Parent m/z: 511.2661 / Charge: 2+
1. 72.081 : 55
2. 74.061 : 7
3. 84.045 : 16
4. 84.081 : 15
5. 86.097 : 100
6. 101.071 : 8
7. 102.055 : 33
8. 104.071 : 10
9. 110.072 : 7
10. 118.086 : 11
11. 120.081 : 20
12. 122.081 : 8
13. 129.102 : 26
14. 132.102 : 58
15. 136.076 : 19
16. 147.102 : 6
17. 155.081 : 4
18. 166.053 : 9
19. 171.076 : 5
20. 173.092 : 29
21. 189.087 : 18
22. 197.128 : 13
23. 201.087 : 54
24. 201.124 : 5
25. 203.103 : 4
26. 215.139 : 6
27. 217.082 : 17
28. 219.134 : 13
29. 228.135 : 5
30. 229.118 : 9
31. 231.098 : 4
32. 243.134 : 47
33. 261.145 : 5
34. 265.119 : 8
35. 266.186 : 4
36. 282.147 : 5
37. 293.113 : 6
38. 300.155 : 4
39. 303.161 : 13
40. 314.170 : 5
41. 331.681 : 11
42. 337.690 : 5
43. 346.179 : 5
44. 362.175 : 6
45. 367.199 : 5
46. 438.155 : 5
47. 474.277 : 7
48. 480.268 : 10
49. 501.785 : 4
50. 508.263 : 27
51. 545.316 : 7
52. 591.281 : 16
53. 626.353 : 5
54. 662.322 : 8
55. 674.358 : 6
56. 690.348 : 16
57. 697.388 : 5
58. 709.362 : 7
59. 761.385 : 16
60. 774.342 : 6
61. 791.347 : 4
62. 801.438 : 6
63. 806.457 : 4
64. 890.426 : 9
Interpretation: SEKM[+15.9949]VVAEL 99%
Precursor mass error: +1.5 ppm | Intensity explained: 60% | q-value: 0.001 | Protein: A-kinase anchor protein 9 (AKAP9, Q99996) | Location: 3156-3164 | Taxon: Homo sapiens | Residues whose order the peaks leave open: S1-E2, K3-V5
Matched peaks: L/I immonium = 86.097, y1 = 132.102, V immonium = 72.081, int AE = 201.087, y2-H2O = 243.134, E immonium = 102.055, int AE-CO = 173.092, a2 = 189.087, b2 = 217.082, b5 = 591.281, b7 = 761.385, b6 = 690.348, E-H2O immonium = 84.045, K-NH3 immonium = 84.081, b8 = 890.426, int KM[+15.9949]VV = 474.277, y2 = 261.145, int VAE-H2O = 282.147, y3-H2O = 314.170, int M[+15.9949]VV = 346.179, b6-CH4SO = 626.353, b7-CH4SO = 697.388, int VAE = 300.155

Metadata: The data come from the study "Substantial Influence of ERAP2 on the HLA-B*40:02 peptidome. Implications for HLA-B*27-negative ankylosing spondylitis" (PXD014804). Source organism: Homo sapiens. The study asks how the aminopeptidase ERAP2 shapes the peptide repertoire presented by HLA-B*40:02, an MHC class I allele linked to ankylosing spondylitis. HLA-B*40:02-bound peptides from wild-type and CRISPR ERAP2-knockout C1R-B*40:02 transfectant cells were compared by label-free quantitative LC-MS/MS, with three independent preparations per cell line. A protease was not used on the sample before the peptides were measured. Instrument used: Q Exactive. Fragmentation used: HCD.